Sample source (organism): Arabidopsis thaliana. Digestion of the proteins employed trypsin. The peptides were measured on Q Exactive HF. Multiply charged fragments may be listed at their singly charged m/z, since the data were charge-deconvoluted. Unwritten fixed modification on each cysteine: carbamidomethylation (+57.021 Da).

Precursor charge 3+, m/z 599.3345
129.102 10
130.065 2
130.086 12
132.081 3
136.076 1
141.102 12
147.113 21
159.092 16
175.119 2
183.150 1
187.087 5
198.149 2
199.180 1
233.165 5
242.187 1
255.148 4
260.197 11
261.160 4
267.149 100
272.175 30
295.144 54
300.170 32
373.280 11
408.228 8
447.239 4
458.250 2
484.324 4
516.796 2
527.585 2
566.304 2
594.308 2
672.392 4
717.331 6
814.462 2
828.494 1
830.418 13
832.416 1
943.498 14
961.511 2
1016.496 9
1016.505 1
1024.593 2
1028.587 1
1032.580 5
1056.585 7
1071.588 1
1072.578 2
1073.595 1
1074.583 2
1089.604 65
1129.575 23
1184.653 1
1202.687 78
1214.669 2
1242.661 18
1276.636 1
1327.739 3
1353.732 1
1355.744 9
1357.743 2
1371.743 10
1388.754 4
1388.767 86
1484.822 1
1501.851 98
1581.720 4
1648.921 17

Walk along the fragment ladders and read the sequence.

The precursor's neutral mass is 1794.982 Da, given m/z 599.3345 and charge 3+.

The y ladder begins at 19.018 (water plus a proton) and is read from the C-terminus:
y1 147.113: +128.095 = K
y2 260.197: +113.084 = L/I
y3 373.280: +113.083 = L/I
y? 672.392: +299.112 = an unresolved gap
y? 828.494: +156.102 = R
y? 1032.580: +204.086 = tentatively F + G, order unknown
y? 1089.604: +57.024 = G
y? 1202.687: +113.083 = L/I
y? 1388.767: +186.080 = W
y? 1501.851: +113.084 = L/I
y? 1648.921: +147.070 = F
What remains between the final y ion and the whole peptide (MH+)? 147.07 = F

b ions read from the N-terminal end; the starting point is a proton (1.007):
b2 295.144: +294.137 = a mass that would fit F + F
b3 408.228: +113.084 = L/I
b4 594.308: +186.080 = W

So far the sequence reads FFLWLG<204.086>R<299.112>LLK, with masses in place of the unread parts. L stands for leucine or isoleucine, which have the same mass.

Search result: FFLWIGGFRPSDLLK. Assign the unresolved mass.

GF weighs 204.090, for the gap of 204.086.
PSD weighs 299.112, for the gap of 299.112.
Whole peptide: calculated 1794.982 Da, measured 1794.982.

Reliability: almost certain
Matched peaks:
129.102,y1-H2O
130.086,y1-NH3
147.113,y1
159.092,Imm-W
233.165,internal FL-CO
242.187,y2-H2O
260.197,y2
261.160,internal FL
267.149,a2
272.175,internal LW-CO
295.144,b2
300.170,internal LW
373.280,y3
408.228,b3
447.239,internal FLW
458.250,internal GFRP
516.796,y9^2+
594.308,b4
672.392,y6
828.494,y7
1032.580,y9
1071.588,y10-H2O
1072.578,y10-NH3
1089.604,y10
1202.687,y11
1371.743,y12-NH3
1388.767,y12
1484.822,y13-NH3
1501.851,y13
1648.921,y14